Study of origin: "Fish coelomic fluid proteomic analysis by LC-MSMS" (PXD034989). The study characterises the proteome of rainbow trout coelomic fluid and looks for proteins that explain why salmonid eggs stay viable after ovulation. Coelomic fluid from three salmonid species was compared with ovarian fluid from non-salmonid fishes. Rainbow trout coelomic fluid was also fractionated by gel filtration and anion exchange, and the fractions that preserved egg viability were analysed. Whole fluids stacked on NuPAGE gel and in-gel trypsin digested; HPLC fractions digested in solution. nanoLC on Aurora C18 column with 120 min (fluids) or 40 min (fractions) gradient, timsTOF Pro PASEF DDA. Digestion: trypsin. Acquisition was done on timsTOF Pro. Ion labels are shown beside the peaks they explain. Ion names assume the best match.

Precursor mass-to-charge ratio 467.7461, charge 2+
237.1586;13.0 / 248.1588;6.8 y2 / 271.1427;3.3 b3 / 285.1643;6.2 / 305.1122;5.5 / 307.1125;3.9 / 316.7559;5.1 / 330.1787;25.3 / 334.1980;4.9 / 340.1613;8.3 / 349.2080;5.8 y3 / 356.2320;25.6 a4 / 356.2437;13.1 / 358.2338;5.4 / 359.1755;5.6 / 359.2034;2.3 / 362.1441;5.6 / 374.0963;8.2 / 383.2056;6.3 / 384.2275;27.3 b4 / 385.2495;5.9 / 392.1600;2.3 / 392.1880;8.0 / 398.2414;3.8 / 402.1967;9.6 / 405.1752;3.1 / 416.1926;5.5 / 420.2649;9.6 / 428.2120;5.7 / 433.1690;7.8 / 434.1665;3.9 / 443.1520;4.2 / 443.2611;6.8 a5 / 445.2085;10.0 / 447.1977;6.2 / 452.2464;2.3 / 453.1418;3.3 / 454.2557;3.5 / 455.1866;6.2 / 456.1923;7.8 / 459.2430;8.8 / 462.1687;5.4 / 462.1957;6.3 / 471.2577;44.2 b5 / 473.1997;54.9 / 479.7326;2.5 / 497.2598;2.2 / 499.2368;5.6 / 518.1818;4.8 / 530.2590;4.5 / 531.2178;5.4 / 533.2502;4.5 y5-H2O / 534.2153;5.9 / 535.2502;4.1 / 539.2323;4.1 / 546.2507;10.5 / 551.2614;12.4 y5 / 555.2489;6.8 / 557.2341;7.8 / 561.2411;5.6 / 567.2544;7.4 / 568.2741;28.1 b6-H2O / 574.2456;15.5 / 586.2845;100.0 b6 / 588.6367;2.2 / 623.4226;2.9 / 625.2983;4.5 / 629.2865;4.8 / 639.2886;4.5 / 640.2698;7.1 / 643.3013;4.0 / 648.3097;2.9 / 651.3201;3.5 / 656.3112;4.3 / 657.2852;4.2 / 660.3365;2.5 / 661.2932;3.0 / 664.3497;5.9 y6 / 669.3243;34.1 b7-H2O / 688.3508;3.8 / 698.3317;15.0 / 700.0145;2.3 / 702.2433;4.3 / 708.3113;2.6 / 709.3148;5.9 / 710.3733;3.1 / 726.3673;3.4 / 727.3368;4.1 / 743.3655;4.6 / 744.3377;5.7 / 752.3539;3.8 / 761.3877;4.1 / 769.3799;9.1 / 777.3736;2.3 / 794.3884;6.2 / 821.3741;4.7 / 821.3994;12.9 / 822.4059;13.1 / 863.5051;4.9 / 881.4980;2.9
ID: QAALSDTTK, 80%